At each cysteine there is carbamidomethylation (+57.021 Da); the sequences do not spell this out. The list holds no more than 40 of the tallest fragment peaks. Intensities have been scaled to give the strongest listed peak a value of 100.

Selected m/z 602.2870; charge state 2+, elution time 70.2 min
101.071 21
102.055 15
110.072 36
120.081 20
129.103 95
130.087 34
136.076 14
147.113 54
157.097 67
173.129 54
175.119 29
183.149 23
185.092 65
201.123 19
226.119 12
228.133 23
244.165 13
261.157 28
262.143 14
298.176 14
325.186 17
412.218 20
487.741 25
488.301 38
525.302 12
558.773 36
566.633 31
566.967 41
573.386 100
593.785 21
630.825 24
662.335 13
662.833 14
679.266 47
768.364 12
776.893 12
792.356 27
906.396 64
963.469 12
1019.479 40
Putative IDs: {"SPLNICEENK": 0.99}
Elemental formula: C49H82N14O19S | Precursor mass error: -0.6 ppm | Source protein: Krev interaction trapped protein 1 (KRIT1, O00522) | Protein positions: 391-400 | Taxon: Homo sapiens | Precursor neutral mass: 1202.559 Da
Explained peaks:
102.055 → Imm-E
129.103 → y1-H2O
130.087 → y1-NH3
147.113 → y1
157.097 → a2
185.092 → b2
228.133 → int(LN)
261.157 → y2
298.176 → b3
325.186 → int(PLN)
412.218 → b4
525.302 → b5
558.773 → y9 2+
679.266 → y5
792.356 → y6
906.396 → y7
1019.479 → y8

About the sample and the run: The biological source of the sample is Homo sapiens. Conditions of this sample: material: cell line; strain: TOV112DR. Protease: trypsin. MS2 fragmentation method: HCD.